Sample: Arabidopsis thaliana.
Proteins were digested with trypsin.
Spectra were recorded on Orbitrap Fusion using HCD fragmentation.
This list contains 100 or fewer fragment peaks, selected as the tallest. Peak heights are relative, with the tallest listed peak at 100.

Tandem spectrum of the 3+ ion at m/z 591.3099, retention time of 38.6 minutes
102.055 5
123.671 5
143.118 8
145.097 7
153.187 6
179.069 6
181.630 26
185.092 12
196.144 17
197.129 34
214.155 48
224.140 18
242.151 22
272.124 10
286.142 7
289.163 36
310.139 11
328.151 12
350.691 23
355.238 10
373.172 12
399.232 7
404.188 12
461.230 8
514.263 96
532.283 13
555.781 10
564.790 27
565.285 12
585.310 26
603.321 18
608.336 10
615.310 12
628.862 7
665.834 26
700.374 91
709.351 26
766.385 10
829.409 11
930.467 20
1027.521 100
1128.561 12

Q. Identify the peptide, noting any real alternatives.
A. QLLSTTTPTEPAKDGGR, confident

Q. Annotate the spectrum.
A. y3+ = 289.16, y4+ = 404.19, y5+ = 532.28, y6+ = 603.32, y7+ = 700.37, y7++ = 350.69, y8+ = 829.41, y9+ = 930.47, y10+ = 1027.52, y10++ = 514.26, y11+ = 1128.56, y11++ = 564.79, y12++ = 615.31, y13++ = 665.83, y14++ = 709.35, b2+ = 242.15, b3+ = 355.24, y11-H2O++ = 555.78, b2-H2O+ = 224.14, a2+ = 214.16, parent-H2O+++ = 585.31, PTE-H2O internal = 310.14, PTE internal = 328.15, imm. E = 102.06

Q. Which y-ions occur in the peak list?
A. y3, y4, y5, y6, y7, y8, y9, y10, y11, y12, y13 and y14.

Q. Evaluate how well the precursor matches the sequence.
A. m/z (calc) = 591.3110; error = -1.9 ppm.

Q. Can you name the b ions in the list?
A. b2 and b3.

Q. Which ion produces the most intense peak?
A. At m/z 1027.521 the ion is y10+, which denotes the last 10 residues (PTEPAKDGGR), charge 1+.